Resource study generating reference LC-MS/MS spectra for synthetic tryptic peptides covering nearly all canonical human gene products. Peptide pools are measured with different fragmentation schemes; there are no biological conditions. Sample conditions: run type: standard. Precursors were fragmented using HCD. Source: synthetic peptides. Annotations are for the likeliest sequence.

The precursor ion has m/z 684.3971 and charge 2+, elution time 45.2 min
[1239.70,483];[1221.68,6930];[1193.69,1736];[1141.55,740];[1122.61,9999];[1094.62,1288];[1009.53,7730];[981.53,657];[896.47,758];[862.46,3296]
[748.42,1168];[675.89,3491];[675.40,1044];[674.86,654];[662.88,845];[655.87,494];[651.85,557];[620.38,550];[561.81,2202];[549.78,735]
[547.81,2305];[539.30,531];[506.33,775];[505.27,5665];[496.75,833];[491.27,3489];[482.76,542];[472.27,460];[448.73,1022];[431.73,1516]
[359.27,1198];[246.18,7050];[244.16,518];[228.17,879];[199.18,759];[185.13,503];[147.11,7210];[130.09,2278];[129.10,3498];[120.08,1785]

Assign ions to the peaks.
147.11 = y1 | 246.18 = y2 | 359.27 = y3 | 506.33 = y4 | 620.38 = y5 | 185.13 = b2 | 472.27 = b4 | 748.42 = b6 | 862.46 = b7 | 431.73 = b7 2+ | 1009.53 = b8 | 505.27 = b8 2+ | 1122.61 = b9 | 561.81 = b9 2+ | 1221.68 = b10 | 129.10 = y1-H2O | 130.09 = y1-NH3 | 228.17 = y2-H2O | 496.75 = b8-NH3 2+ | 981.53 = a8 | 1094.62 = a9 | 1193.69 = a10 | 675.40 = parent-H2O 2+ | 675.89 = parent-NH3 2+ | 120.08 = Imm-F

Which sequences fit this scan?
#1 LAMRYINFLVK (99%)

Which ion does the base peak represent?
Ion: b9. m/z: 1122.61. Corresponds to the first 9 residues (LAMRYINFL), charge 1+.

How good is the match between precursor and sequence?
With a calculated m/z of 684.3970, the error comes to +0.1 ppm.

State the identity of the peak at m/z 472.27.
The peak at m/z 472.27 is the ion b4, which here means the first 4 residues (LAMR), charge 1+.

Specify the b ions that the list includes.
b2, b4, b6, b7, b8, b9 and b10.